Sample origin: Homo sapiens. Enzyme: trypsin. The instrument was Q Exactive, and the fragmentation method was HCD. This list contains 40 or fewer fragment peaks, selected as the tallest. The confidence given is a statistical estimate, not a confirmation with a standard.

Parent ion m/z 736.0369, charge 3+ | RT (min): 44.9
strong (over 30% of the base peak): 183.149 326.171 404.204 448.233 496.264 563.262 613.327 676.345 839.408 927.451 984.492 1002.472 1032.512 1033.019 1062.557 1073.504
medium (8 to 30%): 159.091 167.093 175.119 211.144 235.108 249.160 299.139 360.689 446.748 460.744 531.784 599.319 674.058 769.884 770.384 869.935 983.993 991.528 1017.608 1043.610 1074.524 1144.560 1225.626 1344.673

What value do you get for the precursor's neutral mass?
Applying (m/z − 1.00728) × 3 yields 2205.089 Da.

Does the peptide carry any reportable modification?
Yes, the peptide has carbamidomethylation on H8 and carbamidomethylation on C17.

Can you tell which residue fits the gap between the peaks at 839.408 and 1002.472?
A gap of 163.064 fits tyrosine (Y), residue mass 163.063.

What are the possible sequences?
AAPLDSIH(cam)SLAAYYIDC(cam)IR
ID confidence: 90%

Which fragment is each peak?
y5 at 676.345 | y6 at 839.408 | y4 at 563.262 | y7 at 1002.472 | y17++ isotope at 1033.019 | y3 at 448.233 | b10 at 1062.557 | y15++ at 927.451 | int. PL-CO at 183.149 | y8 at 1073.504 | y16++ isotope at 984.492 | int. PLD at 326.171 | y17++ at 1032.512 | y9 at 1144.560 | b10++ at 531.784 | int. PL at 211.144 | y16++ at 983.993 | y12++ isotope at 770.384 | y1 at 175.119 | y12++ at 769.884 | y11 at 1344.673 | y14++ at 869.935 | int. AY at 235.108